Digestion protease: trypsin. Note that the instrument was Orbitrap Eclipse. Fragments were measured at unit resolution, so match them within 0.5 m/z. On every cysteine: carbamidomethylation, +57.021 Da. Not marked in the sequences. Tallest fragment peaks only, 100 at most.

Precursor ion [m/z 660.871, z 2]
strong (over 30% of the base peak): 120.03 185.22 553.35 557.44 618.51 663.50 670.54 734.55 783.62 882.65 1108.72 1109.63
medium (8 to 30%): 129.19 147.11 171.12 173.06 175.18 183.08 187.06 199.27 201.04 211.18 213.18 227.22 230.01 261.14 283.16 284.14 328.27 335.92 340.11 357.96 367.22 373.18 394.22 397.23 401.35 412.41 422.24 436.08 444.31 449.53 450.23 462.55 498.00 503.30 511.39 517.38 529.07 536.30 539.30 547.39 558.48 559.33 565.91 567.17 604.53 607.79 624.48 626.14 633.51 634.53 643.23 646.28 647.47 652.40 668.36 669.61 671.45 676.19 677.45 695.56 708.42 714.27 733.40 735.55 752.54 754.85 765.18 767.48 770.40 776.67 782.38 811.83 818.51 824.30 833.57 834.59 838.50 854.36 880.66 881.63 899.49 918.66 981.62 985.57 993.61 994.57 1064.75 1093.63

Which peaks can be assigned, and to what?
185.22: a(2)
1108.72: y(9)
734.55: y(6)
663.50: y(5)
175.18: y(1)
213.18: b(2)
833.57: y(7)
735.55: y(6) isotope
328.27: b(3)
401.35: y(3)
993.61: y(8)
604.53: y(10)^2+
994.57: y(8) isotope
834.59: y(7) isotope

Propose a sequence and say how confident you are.
LVDCVAYVLLR, 0.99

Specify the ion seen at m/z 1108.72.
You are looking at y(9) at m/z 1108.72, which corresponds to the last 9 residues (DCVAYVLLR), charge 1+.

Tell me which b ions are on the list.
b2 and b3.